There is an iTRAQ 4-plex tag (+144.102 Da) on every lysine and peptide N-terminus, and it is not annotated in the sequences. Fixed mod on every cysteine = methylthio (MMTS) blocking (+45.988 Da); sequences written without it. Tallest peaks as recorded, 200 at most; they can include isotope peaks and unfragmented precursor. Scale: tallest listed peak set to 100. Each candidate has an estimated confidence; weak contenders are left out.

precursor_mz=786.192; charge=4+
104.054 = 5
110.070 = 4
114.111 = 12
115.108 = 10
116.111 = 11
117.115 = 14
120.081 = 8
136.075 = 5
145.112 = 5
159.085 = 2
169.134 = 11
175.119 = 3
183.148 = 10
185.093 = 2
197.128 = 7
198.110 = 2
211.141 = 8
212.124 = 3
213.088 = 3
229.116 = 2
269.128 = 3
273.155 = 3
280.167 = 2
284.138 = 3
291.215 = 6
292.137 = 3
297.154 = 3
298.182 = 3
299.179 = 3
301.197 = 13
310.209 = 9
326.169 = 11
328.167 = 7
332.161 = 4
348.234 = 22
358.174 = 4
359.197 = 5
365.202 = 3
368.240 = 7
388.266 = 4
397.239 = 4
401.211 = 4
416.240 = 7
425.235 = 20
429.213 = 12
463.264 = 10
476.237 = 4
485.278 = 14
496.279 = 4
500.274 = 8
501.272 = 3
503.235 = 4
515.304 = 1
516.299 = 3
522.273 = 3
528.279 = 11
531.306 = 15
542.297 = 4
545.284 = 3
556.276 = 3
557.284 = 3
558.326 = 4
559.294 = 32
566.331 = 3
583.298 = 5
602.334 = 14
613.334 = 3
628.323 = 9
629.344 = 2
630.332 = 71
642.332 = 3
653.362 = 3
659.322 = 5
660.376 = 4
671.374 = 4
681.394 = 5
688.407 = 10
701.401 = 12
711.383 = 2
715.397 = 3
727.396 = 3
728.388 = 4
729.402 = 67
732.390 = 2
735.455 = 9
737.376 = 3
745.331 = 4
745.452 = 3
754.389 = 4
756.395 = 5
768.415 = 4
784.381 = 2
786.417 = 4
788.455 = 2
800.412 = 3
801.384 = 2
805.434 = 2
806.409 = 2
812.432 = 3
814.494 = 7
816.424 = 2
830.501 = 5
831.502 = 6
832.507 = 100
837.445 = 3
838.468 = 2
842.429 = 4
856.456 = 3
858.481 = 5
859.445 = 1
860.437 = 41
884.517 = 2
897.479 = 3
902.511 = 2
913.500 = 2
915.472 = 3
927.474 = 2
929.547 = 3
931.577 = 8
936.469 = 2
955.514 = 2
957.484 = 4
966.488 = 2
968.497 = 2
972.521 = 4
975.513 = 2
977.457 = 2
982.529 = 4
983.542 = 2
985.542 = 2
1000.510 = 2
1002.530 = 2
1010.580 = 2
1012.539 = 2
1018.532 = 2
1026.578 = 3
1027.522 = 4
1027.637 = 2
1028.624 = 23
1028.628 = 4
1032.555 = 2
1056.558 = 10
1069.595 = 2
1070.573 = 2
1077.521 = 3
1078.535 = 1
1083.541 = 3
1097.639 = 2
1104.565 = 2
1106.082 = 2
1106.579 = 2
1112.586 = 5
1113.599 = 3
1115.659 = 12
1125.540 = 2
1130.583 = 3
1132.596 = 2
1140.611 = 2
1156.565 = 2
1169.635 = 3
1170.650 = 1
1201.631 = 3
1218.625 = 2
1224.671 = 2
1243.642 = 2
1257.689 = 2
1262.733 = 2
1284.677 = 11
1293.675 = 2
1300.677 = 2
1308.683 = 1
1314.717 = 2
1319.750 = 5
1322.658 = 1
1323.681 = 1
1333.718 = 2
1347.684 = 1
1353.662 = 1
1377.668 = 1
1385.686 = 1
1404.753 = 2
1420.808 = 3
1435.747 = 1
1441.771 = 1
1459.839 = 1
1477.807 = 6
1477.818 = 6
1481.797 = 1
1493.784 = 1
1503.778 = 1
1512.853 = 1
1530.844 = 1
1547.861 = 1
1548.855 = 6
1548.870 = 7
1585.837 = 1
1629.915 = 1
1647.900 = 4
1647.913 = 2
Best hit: GPPYAVMPVIDPIVAGTGFSPVPKDGK
How sure: confident
PTMs: only the fixed ones
Elemental formula: C138[13C]9H233N32[15N]3O38S
Monoisotopic mass: 3140.7309 Da
Matched intensity: 61%
Cleavages seen: 23 of 26
Organism: Acidithiobacillus ferrooxidans
Observed mass: 3140.739 Da
What each peak is:
291.215	y(1)
348.234	y(2)
463.264	y(3)
735.455	y(4)
832.507	y(5)
931.577	y(6)
1028.628	y(7)
1115.659	y(8)
558.326	y(8)²⁺
1262.733	y(9)
1319.750	y(10)
660.376	y(10)²⁺
1420.808	y(11)
1477.818	y(12)
1548.855	y(13)
1647.900	y(14)
299.179	b(2)
559.294	b(4)
630.332	b(5)
729.402	b(6)
860.437	b(7)
957.484	b(8)
1056.558	b(9)
1169.635	b(10)
1284.677	b(11)
814.494	y(5)-H2O
1097.639	y(8)-H2O
1530.844	y(13)-H2O
1629.915	y(14)-H2O
711.383	b(6)-H2O
842.429	b(7)-H2O
368.240	a(3)
602.334	a(5)
169.134	internal-PV-CO
183.148	internal-PI-CO
197.128	internal-PV
211.141	internal-PI
213.088	internal-DP
229.116	internal-ID
310.209	internal-PVI
326.169	internal-IDP
328.167	internal-VMP
332.161	internal-PYA
358.174	internal-PPY
425.235	internal-PVID
429.213	internal-PPYA
485.278	internal-PKD
528.279	internal-PPYAV
659.322	internal-PPYAVM
104.054	M immonium
120.081	F immonium
136.075	Y immonium
114.111	reporter ion
115.108	reporter ion
116.111	reporter ion
117.115	reporter ion

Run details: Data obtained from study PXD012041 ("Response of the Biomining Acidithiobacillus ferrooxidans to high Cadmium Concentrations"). The sample originates from Acidithiobacillus ferrooxidans ATCC 53993. Protein cleavage by trypsin. Tandem mass spectra were obtained on TripleTOF 5600.